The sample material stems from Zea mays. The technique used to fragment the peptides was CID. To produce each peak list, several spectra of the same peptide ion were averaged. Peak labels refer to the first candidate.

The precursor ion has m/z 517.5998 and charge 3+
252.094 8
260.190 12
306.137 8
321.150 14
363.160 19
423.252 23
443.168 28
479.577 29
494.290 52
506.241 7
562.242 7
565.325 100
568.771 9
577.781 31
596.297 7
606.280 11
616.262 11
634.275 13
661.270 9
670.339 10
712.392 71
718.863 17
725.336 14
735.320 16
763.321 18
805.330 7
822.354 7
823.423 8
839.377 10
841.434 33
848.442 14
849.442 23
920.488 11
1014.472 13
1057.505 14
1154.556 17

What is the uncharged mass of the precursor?
The calculation (m/z − 1.00728) × 3 returns 1549.778 Da.

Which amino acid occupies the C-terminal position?
Lysine (K).

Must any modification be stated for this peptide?
Nope.

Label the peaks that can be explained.
260.190 y2 +IK, 423.252 y3 +Y, 494.290 y4 +A, 565.325 y5 +A, 712.392 y6 +F, 841.434 y7 +E, 1154.556 y10 +PSE, 577.781 y10++, 670.339 y12++ +GK, 718.863 y13++ +P, 479.577 y13+++, 839.377 b8, 823.423 y7-H2O, 568.771 y10-H2O++, 252.094 b3-NH3, 822.354 b8-NH3, 306.137 internal AAY, 443.168 internal PSEE, 596.297 internal PGKPSE, 661.270 internal PSEEFA

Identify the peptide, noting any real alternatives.
#1 NPGKPSEEFAAYIK (99%)